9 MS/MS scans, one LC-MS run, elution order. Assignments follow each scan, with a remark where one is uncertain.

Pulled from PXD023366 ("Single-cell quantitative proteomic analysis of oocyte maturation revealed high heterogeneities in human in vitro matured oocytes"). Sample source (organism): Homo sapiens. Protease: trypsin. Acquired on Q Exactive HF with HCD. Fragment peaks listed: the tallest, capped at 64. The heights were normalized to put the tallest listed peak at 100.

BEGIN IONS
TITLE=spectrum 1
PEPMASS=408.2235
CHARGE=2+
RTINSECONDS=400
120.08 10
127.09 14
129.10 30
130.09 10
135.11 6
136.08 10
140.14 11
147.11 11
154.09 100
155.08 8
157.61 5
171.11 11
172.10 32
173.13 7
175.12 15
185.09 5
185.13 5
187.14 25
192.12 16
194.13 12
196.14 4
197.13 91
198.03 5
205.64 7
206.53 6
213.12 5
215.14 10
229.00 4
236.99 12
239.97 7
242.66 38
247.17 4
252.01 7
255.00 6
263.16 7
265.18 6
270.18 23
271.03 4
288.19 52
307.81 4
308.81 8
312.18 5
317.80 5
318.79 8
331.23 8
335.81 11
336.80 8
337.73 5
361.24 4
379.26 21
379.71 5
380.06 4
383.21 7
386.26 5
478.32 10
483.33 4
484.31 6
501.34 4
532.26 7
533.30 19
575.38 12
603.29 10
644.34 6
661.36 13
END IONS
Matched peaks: {"533.30": "y5", "175.12": "y1", "127.09": "a2", "661.36": "y6", "155.08": "b2", "644.34": "y6-NH3", "379.71": "y7^2+"}
Best hit: GPQGSITR
Confidence in the match: 90%
Calculated mass: 814.4297 Da; From protein: Zona pellucida sperm-binding protein 1 (ZP1, P60852); Organism: Homo sapiens; Measured neutral mass: 814.432 Da; Order not fixed by the main ion series: G4-T7

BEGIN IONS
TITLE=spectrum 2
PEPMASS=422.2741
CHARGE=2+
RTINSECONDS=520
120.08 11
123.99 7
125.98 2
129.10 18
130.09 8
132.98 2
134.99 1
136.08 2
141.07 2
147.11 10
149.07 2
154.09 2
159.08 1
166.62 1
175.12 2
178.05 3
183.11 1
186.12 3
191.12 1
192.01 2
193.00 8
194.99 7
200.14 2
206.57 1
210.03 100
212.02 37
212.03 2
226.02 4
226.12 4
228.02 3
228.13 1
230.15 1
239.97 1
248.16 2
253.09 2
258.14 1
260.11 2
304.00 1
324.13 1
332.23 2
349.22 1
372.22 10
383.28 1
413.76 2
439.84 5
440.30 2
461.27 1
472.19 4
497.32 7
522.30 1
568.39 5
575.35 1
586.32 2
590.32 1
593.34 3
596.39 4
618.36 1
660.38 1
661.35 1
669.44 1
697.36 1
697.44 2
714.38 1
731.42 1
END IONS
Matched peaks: {"129.10": "y1-H2O", "147.11": "y1", "130.09": "y1-NH3", "497.32": "b4", "568.39": "a5", "596.39": "b5", "248.16": "y2", "697.44": "b6", "461.27": "y4", "669.44": "a6", "230.15": "y2-H2O", "383.28": "b3", "349.22": "b6^2+"}
Best hit: RILNVTK
Confidence in the match: 90%
Calculated mass: 842.5338 Da; Measured neutral mass: 842.534 Da; Order not fixed by the main ion series: R1-L3

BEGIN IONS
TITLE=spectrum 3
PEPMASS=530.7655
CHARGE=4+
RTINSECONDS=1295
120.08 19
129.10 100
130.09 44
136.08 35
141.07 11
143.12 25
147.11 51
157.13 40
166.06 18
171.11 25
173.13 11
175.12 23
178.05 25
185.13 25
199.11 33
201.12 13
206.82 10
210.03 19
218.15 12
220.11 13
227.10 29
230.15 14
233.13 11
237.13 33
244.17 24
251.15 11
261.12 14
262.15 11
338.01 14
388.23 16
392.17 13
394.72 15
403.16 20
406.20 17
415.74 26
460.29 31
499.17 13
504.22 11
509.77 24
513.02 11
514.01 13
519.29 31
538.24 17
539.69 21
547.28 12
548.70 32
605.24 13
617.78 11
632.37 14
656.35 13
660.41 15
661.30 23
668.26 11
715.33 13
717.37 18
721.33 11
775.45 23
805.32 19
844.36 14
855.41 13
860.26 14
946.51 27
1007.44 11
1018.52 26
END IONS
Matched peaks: {"129.10": "y1-H2O", "147.11": "y1", "130.09": "y1-NH3", "157.13": "a2", "136.08": "imm(Y)", "519.29": "y4", "1018.52": "y8", "185.13": "b2", "509.77": "y8^2+", "805.32": "internal PEYYDH", "855.41": "y13^2+", "656.35": "y5", "668.26": "internal PEYYD"}
Best hit: IAPEYYDHLPQHHSWVK
Confidence in the match: 90%
Calculated mass: 2119.0276 Da; From protein: Sphingolipid delta(4)-desaturase/C4-monooxygenase DES2 (DEGS2, Q6QHC5); Organism: Homo sapiens; Measured neutral mass: 2119.033 Da; Order not fixed by the main ion series: I1-A2, P3-E4, Y5-L9, P10-H12, S14-V16

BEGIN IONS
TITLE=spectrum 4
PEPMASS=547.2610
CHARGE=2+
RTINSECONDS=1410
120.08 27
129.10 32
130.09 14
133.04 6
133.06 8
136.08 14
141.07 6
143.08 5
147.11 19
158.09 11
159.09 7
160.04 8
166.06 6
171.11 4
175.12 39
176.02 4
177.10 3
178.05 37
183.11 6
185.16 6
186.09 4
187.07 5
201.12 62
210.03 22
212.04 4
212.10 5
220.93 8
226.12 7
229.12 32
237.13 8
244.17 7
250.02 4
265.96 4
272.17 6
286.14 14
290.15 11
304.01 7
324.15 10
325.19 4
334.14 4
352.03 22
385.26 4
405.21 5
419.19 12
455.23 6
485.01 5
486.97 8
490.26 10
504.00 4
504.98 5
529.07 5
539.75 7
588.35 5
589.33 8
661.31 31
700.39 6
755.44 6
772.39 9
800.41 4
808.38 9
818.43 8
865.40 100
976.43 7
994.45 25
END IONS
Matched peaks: {"865.40": "y7", "201.12": "a2", "175.12": "y1", "229.12": "b2", "661.31": "y5", "120.08": "imm(F)", "994.45": "y8", "286.14": "b3", "419.19": "y3", "158.09": "y1-NH3", "290.15": "y2", "808.38": "y6", "976.43": "y8-H2O", "187.07": "internal EG", "334.14": "internal EGF"}
Best hit: VEGFLEEDR
Confidence in the match: 99%
Calculated mass: 1092.5088 Da; Measured neutral mass: 1092.507 Da; Order not fixed by the main ion series: L5-E6

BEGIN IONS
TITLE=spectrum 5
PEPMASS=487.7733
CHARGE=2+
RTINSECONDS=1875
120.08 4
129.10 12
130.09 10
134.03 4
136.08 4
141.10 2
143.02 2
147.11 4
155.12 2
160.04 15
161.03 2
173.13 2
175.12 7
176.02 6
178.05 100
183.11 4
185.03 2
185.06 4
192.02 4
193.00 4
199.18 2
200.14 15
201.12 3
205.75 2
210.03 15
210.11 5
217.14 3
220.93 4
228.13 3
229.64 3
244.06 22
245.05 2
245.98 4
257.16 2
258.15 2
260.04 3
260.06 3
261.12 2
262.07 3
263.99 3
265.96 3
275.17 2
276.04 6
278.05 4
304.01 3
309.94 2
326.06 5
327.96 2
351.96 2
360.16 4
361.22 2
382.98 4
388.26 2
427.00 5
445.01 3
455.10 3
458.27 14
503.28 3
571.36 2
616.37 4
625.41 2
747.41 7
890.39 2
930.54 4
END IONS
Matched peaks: {"200.14": "a2", "129.10": "y1-H2O", "130.09": "y1-NH3", "747.41": "y6", "147.11": "y1", "616.37": "y5", "228.13": "b2", "503.28": "y4", "275.17": "y2", "258.15": "y2-NH3", "257.16": "y2-H2O", "388.26": "y3"}
Best hit: NLMIDIQK
Confidence in the match: 90%
Calculated mass: 973.5267 Da; From protein: Cell adhesion molecule 1 (CADM1, Q9BY67); Organism: Homo sapiens; Measured neutral mass: 973.532 Da; Order not fixed by the main ion series: N1-L2

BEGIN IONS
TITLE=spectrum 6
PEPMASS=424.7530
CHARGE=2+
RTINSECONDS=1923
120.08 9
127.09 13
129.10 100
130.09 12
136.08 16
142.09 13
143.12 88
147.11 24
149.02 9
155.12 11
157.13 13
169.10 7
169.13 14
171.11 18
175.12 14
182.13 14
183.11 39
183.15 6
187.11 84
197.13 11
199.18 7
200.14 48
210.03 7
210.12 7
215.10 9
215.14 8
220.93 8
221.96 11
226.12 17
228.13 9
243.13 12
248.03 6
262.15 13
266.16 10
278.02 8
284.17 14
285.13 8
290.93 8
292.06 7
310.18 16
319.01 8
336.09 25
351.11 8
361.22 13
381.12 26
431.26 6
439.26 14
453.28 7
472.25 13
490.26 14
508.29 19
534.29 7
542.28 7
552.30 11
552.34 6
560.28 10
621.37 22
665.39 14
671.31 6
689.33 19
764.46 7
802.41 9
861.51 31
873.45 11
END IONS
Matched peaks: {"200.14": "a2", "621.37": "y5", "508.29": "y4", "136.08": "imm(Y)", "175.12": "y1", "228.13": "b2", "210.12": "b2-H2O"}
Best hit: NLLYLGR
Confidence in the match: 75%
Lower-ranked matches: NLIGIYR 10%
Measured neutral mass: 847.491 Da
Probably co-isolated: GLQVALEEFHK/3 at m/z 424.23, with y1 147.11, b2 171.11, y2 284.17, y4 560.28, y5 689.33, y6 802.41, y7 873.45

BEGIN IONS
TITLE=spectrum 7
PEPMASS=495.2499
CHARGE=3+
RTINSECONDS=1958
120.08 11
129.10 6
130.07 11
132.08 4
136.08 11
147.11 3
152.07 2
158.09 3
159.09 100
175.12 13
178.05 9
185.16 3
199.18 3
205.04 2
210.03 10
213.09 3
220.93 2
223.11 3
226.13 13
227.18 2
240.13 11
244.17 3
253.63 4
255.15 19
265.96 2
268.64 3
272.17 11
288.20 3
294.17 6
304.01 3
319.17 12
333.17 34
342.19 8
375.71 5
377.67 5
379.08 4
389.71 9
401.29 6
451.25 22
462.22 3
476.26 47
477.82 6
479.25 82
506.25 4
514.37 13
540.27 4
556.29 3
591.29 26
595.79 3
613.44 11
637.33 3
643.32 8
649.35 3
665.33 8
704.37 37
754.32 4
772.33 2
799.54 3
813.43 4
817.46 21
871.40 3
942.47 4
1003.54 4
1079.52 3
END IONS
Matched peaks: {"175.12": "y1", "136.08": "imm(Y)", "120.08": "imm(F)", "643.32": "y5", "942.47": "y8", "813.43": "y7", "540.27": "y9^2+", "556.29": "y4", "158.09": "y1-NH3", "595.79": "y10-NH3^2+", "1079.52": "y9"}
Best hit: IYQHEGISSFFR
Confidence in the match: 90%
Calculated mass: 1482.7256 Da; From protein: ADP/ATP translocase 4 (SLC25A31, Q9H0C2); Organism: Homo sapiens; Measured neutral mass: 1482.728 Da; Order not fixed by the main ion series: I1-Q3, G6-I7, S9-F11
Probably co-isolated: RGQHWLLDGFPR/3 at m/z 494.60, with y2 272.17, b3 342.19, y4 476.26, b4 479.25, y5 591.29, b5 665.33, y6 704.37, y7 817.46, y8 1003.54

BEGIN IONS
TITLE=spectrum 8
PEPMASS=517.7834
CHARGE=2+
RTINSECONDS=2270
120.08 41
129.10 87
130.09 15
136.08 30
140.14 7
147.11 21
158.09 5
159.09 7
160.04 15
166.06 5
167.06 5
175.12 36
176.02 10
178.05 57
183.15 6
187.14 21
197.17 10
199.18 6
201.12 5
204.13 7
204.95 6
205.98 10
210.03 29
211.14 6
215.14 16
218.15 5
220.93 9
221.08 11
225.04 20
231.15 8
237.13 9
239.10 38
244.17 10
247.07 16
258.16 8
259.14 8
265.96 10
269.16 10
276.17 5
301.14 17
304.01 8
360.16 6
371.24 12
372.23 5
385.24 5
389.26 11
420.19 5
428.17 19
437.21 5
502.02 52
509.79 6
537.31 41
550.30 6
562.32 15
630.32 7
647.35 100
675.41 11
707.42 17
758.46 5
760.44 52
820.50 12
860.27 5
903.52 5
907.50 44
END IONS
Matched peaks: {"129.10": "y1-H2O", "147.11": "y1", "247.07": "b2", "130.09": "y1-NH3", "562.32": "y6", "675.41": "y7", "204.13": "y2", "360.16": "b3", "903.52": "y9"}
Best hit: MDIISGTLGK
Confidence in the match: 90%
Calculated mass: 1033.5478 Da; From protein: 5-aminolevulinate synthase, non-specific, mitochondrial (ALAS1, P13196); Organism: Homo sapiens; Measured neutral mass: 1033.552 Da; Order not fixed by the main ion series: S5-L8
Probably co-isolated: KFLPLFDR/2 at m/z 518.30, with y1 175.12, b2 276.17, b3 389.26, y3 437.21, y4 550.30, y5 647.35, y6 760.44, y7 907.50

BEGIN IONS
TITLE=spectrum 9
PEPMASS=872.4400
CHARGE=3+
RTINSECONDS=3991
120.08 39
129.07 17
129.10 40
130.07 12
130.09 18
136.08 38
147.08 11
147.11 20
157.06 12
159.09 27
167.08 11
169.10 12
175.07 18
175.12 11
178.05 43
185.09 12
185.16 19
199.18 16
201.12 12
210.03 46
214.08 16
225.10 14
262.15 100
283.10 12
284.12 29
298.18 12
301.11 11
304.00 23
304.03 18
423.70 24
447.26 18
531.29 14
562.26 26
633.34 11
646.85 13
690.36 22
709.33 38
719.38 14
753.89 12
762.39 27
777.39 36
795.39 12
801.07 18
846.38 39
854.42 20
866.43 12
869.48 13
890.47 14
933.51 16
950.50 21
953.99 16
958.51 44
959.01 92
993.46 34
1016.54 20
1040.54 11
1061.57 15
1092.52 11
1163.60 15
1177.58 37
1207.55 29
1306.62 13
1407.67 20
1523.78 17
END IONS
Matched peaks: {"262.15": "y2", "846.38": "y7", "120.08": "imm(F)", "709.33": "y6", "1177.58": "b21^2+", "993.46": "y8", "1207.55": "y10", "762.39": "b14^2+", "562.26": "y5", "423.70": "y7^2+", "1407.67": "y12", "1523.78": "b14", "953.99": "b17^2+", "933.51": "b9", "1061.57": "b10", "531.29": "b10^2+", "719.38": "b7", "646.85": "b12-NH3^2+", "1306.62": "y11", "753.89": "b14-NH3^2+", "866.43": "prec-H2O^3+", "175.12": "y1", "301.11": "internal AND", "1092.52": "y9"}
Best hit: VPRPGPDTLQFTVDVFHFANDSR
Confidence in the match: 99%
Calculated mass: 2614.2928 Da; Measured neutral mass: 2614.298 Da; Order not fixed by the main ion series: V1-D7, T8-L9, A19-D21